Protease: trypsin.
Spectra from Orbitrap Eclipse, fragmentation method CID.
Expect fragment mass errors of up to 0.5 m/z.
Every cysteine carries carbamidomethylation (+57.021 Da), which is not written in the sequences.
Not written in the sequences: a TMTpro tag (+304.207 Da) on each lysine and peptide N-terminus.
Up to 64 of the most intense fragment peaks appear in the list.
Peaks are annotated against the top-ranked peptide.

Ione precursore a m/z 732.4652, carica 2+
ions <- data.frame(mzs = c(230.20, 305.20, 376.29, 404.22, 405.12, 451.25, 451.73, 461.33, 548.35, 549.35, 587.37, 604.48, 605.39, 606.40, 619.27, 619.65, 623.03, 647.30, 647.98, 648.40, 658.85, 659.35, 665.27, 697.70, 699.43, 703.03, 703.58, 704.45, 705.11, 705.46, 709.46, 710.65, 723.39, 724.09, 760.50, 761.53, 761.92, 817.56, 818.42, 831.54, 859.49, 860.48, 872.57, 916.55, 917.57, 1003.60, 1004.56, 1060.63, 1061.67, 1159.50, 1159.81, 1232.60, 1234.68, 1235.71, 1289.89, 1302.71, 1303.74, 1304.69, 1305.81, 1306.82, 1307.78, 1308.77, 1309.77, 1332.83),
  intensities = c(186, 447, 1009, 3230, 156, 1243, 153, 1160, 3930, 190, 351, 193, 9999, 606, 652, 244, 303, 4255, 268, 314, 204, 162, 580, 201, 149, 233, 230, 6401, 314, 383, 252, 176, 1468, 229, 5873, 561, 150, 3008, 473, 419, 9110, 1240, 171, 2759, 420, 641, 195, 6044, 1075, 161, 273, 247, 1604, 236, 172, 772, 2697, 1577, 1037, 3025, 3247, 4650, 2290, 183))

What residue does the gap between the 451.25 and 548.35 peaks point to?
The spacing of 97.10 matches proline (P), whose residue mass is 97.05.

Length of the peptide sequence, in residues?
8 residues long.

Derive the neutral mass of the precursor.
Result 1462.916 Da; calc: (m/z − 1.00728) × 2.

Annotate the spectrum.
451.25 [y1 +K]; 548.35 [y2 +P]; 605.39 [y3 +G]; 704.45 [y4 +V]; 817.56 [y5 +I]; 1003.60 [y6 +W]; 1060.63 [y7 +G]; 404.22 [b1 +V]; 461.33 [b2 +G]; 647.30 [b3 +W]; 760.50 [b4 +I]; 859.49 [b5 +V]; 916.55 [b6 +G]; 587.37 [y3-H2O]; 376.29 [a1]; 619.27 [a3]; 831.54 [a5]; 723.39 [parent-H2O^2]; 405.12 [b1 M+1]; 549.35 [y2 M+1]; 606.40 [y3 M+1]; 761.53 [b4 M+1]; 818.42 [y5 M+1]; 860.48 [b5 M+1]; 917.57 [b6 M+1]; 1004.56 [y6 M+1]; 1061.67 [y7 M+1]

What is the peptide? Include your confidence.
- VGWIVGPK (near certain, 99%)

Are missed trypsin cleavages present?
None present.

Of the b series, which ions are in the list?
b1, b2, b3, b4, b5 and b6.